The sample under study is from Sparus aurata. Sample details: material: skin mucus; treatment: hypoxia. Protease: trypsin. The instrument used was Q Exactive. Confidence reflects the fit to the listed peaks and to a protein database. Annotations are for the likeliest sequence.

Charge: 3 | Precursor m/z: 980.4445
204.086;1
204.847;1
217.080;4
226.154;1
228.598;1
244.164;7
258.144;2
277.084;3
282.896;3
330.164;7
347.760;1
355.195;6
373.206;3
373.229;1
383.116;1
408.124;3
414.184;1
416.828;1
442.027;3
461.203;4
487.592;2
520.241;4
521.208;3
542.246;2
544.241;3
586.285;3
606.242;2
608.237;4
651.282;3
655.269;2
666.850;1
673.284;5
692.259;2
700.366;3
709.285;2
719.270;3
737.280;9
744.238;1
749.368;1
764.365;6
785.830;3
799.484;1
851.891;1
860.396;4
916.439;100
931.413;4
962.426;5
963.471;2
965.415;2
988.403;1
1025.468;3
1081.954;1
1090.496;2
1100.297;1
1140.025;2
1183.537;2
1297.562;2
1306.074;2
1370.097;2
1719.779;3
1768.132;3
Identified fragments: 330.164 -> b3, 860.396 -> y15++, 1719.779 -> y15, 1025.468 -> y18++, 1183.537 -> y21++, 965.415 -> b18-NH3++, 1370.097 -> y24++, 1140.025 -> y20++, 258.144 -> y2-H2O, 851.891 -> y15-NH3++, 749.368 -> y6
Match: SIEDESTQTTQPETAEAKEDSEKEEK
Match probability: 0.90
Mods: none; Elemental formula: C118H191N31O56; Theoretical neutral mass: 2938.3051 Da; Share of listed intensity explained: 11%; Bond coverage: 7 of 25; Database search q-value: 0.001; Source protein: Optineurin (OPTN, A0A671XLP5); Order taken from the database: S1-I2, D4-E5, T7-Q8, T9-Q11, P12-D20, S21-K26